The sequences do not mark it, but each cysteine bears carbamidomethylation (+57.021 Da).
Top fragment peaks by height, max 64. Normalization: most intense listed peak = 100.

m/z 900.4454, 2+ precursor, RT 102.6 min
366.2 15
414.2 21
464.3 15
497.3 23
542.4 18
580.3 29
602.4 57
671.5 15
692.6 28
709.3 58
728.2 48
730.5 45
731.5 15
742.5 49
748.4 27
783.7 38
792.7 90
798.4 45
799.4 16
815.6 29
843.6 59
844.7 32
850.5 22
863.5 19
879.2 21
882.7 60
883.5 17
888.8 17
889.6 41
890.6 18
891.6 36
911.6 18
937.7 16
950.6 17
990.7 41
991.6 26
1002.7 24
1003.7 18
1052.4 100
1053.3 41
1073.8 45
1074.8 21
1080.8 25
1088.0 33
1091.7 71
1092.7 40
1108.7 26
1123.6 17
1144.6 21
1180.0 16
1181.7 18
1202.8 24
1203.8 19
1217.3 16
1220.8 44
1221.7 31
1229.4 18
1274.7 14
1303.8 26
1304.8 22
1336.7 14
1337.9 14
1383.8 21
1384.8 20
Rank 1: TDEAYETFLKNEIAR, probability 0.99
Formula: C79H122N20O28
From protein: 5-methyltetrahydropteroyltriglutamate--homocysteine methyltransferase (metE, A6QE38)
Protein positions: 442-456
Observed mass: 1798.876 Da
Peptide ends: one end was not made by the enzyme
Stretches of unproven order: T1-D2, N11-R15
Assigned peaks:
ion	m/z
y5	602.4
y6	730.5
y7	843.6
y8	990.7
y9	1091.7
y10	1220.8
y11	1383.8
y11^2	692.6
y12^2	728.2
y13^2	792.7
b5	580.3
b6	709.3
b10-17	1181.7
p-18^2	891.6
y6 13C	731.5
y7 13C	844.7
y8 13C	991.6
y9 13C	1092.7
y10 13C	1221.7
y11 13C	1384.8

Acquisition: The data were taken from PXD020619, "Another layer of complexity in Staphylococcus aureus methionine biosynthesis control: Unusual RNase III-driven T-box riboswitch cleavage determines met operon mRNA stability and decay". The sample was taken from Staphylococcus aureus subsp. aureus str. Newman. Digestion enzyme: trypsin. The peptide ions were fragmented by CID. Fragment tolerance: 0.5 m/z.